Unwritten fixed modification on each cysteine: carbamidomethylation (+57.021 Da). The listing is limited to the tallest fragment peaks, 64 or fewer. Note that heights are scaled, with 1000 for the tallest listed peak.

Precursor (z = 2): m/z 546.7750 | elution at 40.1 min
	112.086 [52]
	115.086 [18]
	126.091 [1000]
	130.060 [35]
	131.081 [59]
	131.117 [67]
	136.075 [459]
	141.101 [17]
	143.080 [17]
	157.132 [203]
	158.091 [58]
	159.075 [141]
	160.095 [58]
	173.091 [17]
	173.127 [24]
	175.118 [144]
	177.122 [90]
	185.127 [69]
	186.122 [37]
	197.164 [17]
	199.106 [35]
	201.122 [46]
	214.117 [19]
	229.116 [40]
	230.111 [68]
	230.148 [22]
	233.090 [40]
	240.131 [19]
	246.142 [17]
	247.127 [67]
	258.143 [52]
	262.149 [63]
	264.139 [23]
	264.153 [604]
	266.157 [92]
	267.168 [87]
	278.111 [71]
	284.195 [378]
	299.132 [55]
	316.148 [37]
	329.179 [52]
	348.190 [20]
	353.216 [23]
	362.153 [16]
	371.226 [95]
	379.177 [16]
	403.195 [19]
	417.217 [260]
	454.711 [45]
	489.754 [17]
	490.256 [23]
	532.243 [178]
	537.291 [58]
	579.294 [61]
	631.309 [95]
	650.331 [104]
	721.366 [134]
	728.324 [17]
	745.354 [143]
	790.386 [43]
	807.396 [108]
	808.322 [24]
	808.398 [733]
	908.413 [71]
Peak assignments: immonium R-NH3 = 112.09, immonium Y = 136.08, a2 = 157.13, y1-NH3 = 158.09, y1 = 175.12, b2 = 185.13, b3 = 348.19, y4 = 417.22, y8++ = 454.71, y5 = 532.24, y6 = 631.31, y7-NH3 = 728.32, y7 = 745.35, y8 = 908.41
Top candidate: ALYNVDGGQR (confident, 99%)
Modified residues: none; Formula: C46H73N15O16; Error: -0.5 ppm; Taxon: Brugia malayi; Neutral mass: 1091.535 Da

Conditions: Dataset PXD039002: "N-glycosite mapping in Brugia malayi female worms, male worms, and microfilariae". The sample derives from Brugia malayi. The peptides result from digestion with trypsin. Fragmentation by HCD; spectra measured on Q Exactive.